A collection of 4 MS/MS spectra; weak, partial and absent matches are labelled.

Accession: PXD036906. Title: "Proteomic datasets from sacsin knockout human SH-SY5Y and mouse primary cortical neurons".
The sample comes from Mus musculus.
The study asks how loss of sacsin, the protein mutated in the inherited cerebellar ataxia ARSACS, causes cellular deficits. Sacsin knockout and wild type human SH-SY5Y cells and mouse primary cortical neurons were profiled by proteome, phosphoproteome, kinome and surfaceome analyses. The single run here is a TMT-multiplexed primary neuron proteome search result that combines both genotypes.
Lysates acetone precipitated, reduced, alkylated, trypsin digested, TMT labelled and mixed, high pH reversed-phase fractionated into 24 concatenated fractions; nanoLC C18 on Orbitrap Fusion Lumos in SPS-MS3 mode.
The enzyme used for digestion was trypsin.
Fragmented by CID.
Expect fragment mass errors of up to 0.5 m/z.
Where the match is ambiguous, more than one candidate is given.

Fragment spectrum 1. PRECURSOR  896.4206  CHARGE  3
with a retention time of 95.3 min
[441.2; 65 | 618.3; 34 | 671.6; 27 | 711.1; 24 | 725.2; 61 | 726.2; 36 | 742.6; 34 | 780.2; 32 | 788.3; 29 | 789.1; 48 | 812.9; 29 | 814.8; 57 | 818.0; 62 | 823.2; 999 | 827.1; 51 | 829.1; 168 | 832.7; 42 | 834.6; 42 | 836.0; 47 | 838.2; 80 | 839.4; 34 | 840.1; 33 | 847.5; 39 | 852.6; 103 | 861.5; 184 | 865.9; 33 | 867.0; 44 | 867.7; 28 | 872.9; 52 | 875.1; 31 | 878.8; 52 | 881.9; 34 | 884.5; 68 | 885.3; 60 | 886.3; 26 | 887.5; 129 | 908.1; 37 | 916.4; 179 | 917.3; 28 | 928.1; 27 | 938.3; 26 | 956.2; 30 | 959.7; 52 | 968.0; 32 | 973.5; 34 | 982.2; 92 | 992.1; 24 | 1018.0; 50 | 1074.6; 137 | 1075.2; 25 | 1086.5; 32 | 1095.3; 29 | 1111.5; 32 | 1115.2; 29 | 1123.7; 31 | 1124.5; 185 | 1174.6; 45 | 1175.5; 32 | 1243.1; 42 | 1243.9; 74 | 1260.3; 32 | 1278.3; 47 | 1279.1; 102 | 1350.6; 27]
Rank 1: (tmt)-METYC(cam)NSGSTDTSSVINAVTHAL 0.90
Calculated mass: 2686.2417 Da
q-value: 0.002
Species: Mus musculus
Neutral mass: 2686.240 Da
Termini: one end was not made by the enzyme
Stretches of unproven order: M1-C5, N6-T12, S13-V15, N17-A18, T20-H21, A22-L23
Fragment ions:
[441.2; 65 "y4+" | 618.3; 34 "unknown" | 671.6; 27 "unknown" | 711.1; 24 "unknown" | 725.2; 61 "y7+" | 726.2; 36 "y7+ 13C" | 742.6; 34 "unknown" | 780.2; 32 "unknown" | 788.3; 29 "unknown" | 789.1; 48 "unknown" | 812.9; 29 "unknown" | 814.8; 57 "unknown" | 818.0; 62 "unknown" | 823.2; 999 "b13-H2O++" | 827.1; 51 "unknown" | 829.1; 168 "unknown" | 832.7; 42 "unknown" | 834.6; 42 "unknown" | 836.0; 47 "unknown" | 838.2; 80 "y8+" | 839.4; 34 "y8+ 13C" | 840.1; 33 "unknown" | 847.5; 39 "unknown" | 852.6; 103 "unknown" | 861.5; 184 "unknown" | 865.9; 33 "unknown" | 867.0; 44 "unknown" | 867.7; 28 "unknown" | 872.9; 52 "unknown" | 875.1; 31 "unknown" | 878.8; 52 "unknown" | 881.9; 34 "unknown" | 884.5; 68 "unknown" | 885.3; 60 "unknown" | 886.3; 26 "unknown" | 887.5; 129 "y18++" | 908.1; 37 "unknown" | 916.4; 179 "b15-H2O++" | 917.3; 28 "unknown" | 928.1; 27 "unknown" | 938.3; 26 "unknown" | 956.2; 30 "unknown" | 959.7; 52 "unknown" | 968.0; 32 "unknown" | 973.5; 34 "unknown" | 982.2; 92 "b16++" | 992.1; 24 "unknown" | 1018.0; 50 "unknown" | 1074.6; 137 "b18++" | 1075.2; 25 "unknown" | 1086.5; 32 "unknown" | 1095.3; 29 "unknown" | 1111.5; 32 "y11+" | 1115.2; 29 "unknown" | 1123.7; 31 "unknown" | 1124.5; 185 "b19++" | 1174.6; 45 "unknown" | 1175.5; 32 "unknown" | 1243.1; 42 "b21++" | 1243.9; 74 "unknown" | 1260.3; 32 "unknown" | 1278.3; 47 "unknown" | 1279.1; 102 "unknown" | 1350.6; 27 "unknown"]

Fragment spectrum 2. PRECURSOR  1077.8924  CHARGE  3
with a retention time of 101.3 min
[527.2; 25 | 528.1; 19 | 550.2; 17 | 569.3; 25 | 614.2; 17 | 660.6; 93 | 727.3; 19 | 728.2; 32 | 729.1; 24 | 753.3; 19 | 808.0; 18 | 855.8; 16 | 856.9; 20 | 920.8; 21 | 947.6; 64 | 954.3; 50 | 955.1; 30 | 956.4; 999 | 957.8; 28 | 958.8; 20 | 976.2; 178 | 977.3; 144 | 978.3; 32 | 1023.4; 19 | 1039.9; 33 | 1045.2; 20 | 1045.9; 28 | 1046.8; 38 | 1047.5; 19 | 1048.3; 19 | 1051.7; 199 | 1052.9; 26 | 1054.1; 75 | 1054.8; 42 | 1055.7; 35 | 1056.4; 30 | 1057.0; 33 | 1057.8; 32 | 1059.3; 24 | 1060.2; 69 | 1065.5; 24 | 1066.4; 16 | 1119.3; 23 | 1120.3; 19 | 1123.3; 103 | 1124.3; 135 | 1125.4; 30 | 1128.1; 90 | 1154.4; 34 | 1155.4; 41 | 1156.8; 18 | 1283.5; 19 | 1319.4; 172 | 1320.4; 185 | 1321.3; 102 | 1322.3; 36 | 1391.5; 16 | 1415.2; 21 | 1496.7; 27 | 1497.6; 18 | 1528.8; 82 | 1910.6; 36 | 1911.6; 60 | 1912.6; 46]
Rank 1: (tmt)-TPVSIQVTVQDVNDNAPVFPAEEFEVR at M+2 0.60; or (tmt)-TPVSIQVTVQDVN(deam)DNAPVFPAEEFEVR at M+1 0.15; or (tmt)-TPVSIQVTVQ(deam)DVNDNAPVFPAEEFEVR at M+1 0.10; or (tmt)-TPVSIQVTVQDVNDN(deam)APVFPAEEFEVR at M+1 0.10
Species: Mus musculus
Neutral mass: 3230.655 Da (M+2 peak)
Fragment ions under the best match:
[527.2; 25 "b3+" | 528.1; 19 "unknown" | 550.2; 17 "unknown" | 569.3; 25 "unknown" | 614.2; 17 "b4+" | 660.6; 93 "y11++" | 727.3; 19 "unknown" | 728.2; 32 "unknown" | 729.1; 24 "unknown" | 753.3; 19 "unknown" | 808.0; 18 "unknown" | 855.8; 16 "unknown" | 856.9; 20 "unknown" | 920.8; 21 "unknown" | 947.6; 64 "unknown" | 954.3; 50 "b7+" | 955.1; 30 "unknown" | 956.4; 999 "b16++" | 957.8; 28 "unknown" | 958.8; 20 "unknown" | 976.2; 178 "y8+" | 977.3; 144 "unknown" | 978.3; 32 "unknown" | 1023.4; 19 "unknown" | 1039.9; 33 "unknown" | 1045.2; 20 "unknown" | 1045.9; 28 "unknown" | 1046.8; 38 "unknown" | 1047.5; 19 "unknown" | 1048.3; 19 "unknown" | 1051.7; 199 "unknown" | 1052.9; 26 "unknown" | 1054.1; 75 "b18++" | 1054.8; 42 "unknown" | 1055.7; 35 "unknown" | 1056.4; 30 "unknown" | 1057.0; 33 "unknown" | 1057.8; 32 "unknown" | 1059.3; 24 "unknown" | 1060.2; 69 "unknown" | 1065.5; 24 "unknown" | 1066.4; 16 "unknown" | 1119.3; 23 "unknown" | 1120.3; 19 "unknown" | 1123.3; 103 "y9+" | 1124.3; 135 "unknown" | 1125.4; 30 "unknown" | 1128.1; 90 "unknown" | 1154.4; 34 "b9+" | 1155.4; 41 "unknown" | 1156.8; 18 "unknown" | 1283.5; 19 "unknown" | 1319.4; 172 "y11+" | 1320.4; 185 "unknown" | 1321.3; 102 "unknown" | 1322.3; 36 "unknown" | 1391.5; 16 "unknown" | 1415.2; 21 "unknown" | 1496.7; 27 "b12+" | 1497.6; 18 "b12+ 13C" | 1528.8; 82 "unknown" | 1910.6; 36 "b16+" | 1911.6; 60 "unknown" | 1912.6; 46 "unknown"]

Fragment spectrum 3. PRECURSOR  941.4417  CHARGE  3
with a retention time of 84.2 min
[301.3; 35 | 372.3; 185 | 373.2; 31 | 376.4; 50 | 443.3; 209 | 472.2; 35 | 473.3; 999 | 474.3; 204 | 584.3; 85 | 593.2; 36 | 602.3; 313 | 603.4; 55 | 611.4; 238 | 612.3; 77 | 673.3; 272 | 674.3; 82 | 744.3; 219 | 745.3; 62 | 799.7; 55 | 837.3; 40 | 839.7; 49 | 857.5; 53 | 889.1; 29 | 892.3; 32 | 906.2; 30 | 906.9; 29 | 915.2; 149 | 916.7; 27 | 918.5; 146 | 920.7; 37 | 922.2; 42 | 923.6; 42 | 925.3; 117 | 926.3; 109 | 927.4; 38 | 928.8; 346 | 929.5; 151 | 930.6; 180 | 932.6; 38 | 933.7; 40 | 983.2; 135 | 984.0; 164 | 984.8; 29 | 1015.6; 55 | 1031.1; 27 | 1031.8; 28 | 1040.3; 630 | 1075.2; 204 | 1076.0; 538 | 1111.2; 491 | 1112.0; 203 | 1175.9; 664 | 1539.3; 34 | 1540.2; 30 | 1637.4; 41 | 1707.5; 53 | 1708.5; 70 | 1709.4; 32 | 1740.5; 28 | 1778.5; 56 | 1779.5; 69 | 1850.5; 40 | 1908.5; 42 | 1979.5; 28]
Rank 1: (tmt)-AAAPAPEEEM(ox)DEC(triox)EQALAAEPK(tmt) 0.75; or something unlisted 0.25
Neutral mass: 2821.303 Da
Fragment ions:
[301.3; 35 "b1+" | 372.3; 185 "b2+" | 373.2; 31 "b2+ 13C" | 376.4; 50 "unknown" | 443.3; 209 "b3+" | 472.2; 35 "unknown" | 473.3; 999 "y2+" | 474.3; 204 "y2+ 13C" | 584.3; 85 "y3-H2O+ or y9-H2O++" | 593.2; 36 "unknown" | 602.3; 313 "y3+" | 603.4; 55 "y3+ 13C" | 611.4; 238 "b5+" | 612.3; 77 "b5+ 13C" | 673.3; 272 "y4+" | 674.3; 82 "y4+ 13C" | 744.3; 219 "y5+ or b12++" | 745.3; 62 "unknown" | 799.7; 55 "unknown" | 837.3; 40 "unknown" | 839.7; 49 "unknown" | 857.5; 53 "y6+" | 889.1; 29 "unknown" | 892.3; 32 "unknown" | 906.2; 30 "unknown" | 906.9; 29 "unknown" | 915.2; 149 "unknown" | 916.7; 27 "unknown" | 918.5; 146 "unknown" | 920.7; 37 "unknown" | 922.2; 42 "unknown" | 923.6; 42 "unknown" | 925.3; 117 "unknown" | 926.3; 109 "unknown" | 927.4; 38 "unknown" | 928.8; 346 "y14++" | 929.5; 151 "unknown" | 930.6; 180 "unknown" | 932.6; 38 "unknown" | 933.7; 40 "unknown" | 983.2; 135 "b16++" | 984.0; 164 "unknown" | 984.8; 29 "unknown" | 1015.6; 55 "unknown" | 1031.1; 27 "b17-H2O++" | 1031.8; 28 "unknown" | 1040.3; 630 "b17++" | 1075.2; 204 "b18++" | 1076.0; 538 "unknown" | 1111.2; 491 "b19++" | 1112.0; 203 "unknown" | 1175.9; 664 "b20++" | 1539.3; 34 "unknown" | 1540.2; 30 "unknown" | 1637.4; 41 "unknown" | 1707.5; 53 "unknown" | 1708.5; 70 "unknown" | 1709.4; 32 "unknown" | 1740.5; 28 "unknown" | 1778.5; 56 "unknown" | 1779.5; 69 "unknown" | 1850.5; 40 "unknown" | 1908.5; 42 "unknown" | 1979.5; 28 "unknown"]

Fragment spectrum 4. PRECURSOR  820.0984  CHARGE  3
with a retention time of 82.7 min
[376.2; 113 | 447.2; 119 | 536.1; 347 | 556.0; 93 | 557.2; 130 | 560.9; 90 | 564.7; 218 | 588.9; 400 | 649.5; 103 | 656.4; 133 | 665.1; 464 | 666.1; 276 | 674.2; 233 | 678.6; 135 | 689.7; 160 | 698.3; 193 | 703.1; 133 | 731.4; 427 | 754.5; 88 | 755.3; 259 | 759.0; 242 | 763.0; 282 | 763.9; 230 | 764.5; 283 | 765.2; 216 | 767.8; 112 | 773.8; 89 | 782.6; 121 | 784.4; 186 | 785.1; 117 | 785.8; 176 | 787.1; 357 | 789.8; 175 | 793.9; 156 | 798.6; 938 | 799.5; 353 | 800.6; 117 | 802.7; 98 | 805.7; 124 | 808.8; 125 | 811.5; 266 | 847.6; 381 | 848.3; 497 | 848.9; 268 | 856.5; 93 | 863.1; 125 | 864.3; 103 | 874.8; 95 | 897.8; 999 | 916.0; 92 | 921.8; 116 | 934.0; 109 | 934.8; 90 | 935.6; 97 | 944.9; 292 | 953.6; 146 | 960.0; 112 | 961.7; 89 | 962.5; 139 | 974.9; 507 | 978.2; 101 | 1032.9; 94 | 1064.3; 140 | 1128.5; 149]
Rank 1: (tmt)-TLLVVGDNSPAVEAVVEC(cam)NSR 0.90
Calculated mass: 2457.2736 Da
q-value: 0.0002
Species: Mus musculus
Neutral mass: 2457.273 Da
Termini: one end was not made by the enzyme
Stretches of unproven order: T1-L3, G6-S9, P10-V12, N19-R21
Fragment ions:
[376.2; 113 "y3+" | 447.2; 119 "unknown" | 536.1; 347 "y4+" | 556.0; 93 "unknown" | 557.2; 130 "b3+" | 560.9; 90 "unknown" | 564.7; 218 "unknown" | 588.9; 400 "unknown" | 649.5; 103 "unknown" | 656.4; 133 "b4+" | 665.1; 464 "y5+" | 666.1; 276 "unknown" | 674.2; 233 "unknown" | 678.6; 135 "unknown" | 689.7; 160 "unknown" | 698.3; 193 "b12++" | 703.1; 133 "unknown" | 731.4; 427 "unknown" | 754.5; 88 "unknown" | 755.3; 259 "b5+" | 759.0; 242 "unknown" | 763.0; 282 "b13++" | 763.9; 230 "unknown" | 764.5; 283 "unknown" | 765.2; 216 "unknown" | 767.8; 112 "unknown" | 773.8; 89 "unknown" | 782.6; 121 "unknown" | 784.4; 186 "unknown" | 785.1; 117 "unknown" | 785.8; 176 "unknown" | 787.1; 357 "unknown" | 789.8; 175 "unknown" | 793.9; 156 "unknown" | 798.6; 938 "b14++" | 799.5; 353 "unknown" | 800.6; 117 "unknown" | 802.7; 98 "unknown" | 805.7; 124 "unknown" | 808.8; 125 "unknown" | 811.5; 266 "unknown" | 847.6; 381 "unknown" | 848.3; 497 "b15++" | 848.9; 268 "unknown" | 856.5; 93 "unknown" | 863.1; 125 "y7+" | 864.3; 103 "unknown" | 874.8; 95 "unknown" | 897.8; 999 "b16++" | 916.0; 92 "unknown" | 921.8; 116 "unknown" | 934.0; 109 "unknown" | 934.8; 90 "unknown" | 935.6; 97 "unknown" | 944.9; 292 "unknown" | 953.6; 146 "unknown" | 960.0; 112 "unknown" | 961.7; 89 "unknown" | 962.5; 139 "unknown" | 974.9; 507 "unknown" | 978.2; 101 "unknown" | 1032.9; 94 "unknown" | 1064.3; 140 "unknown" | 1128.5; 149 "b9+"]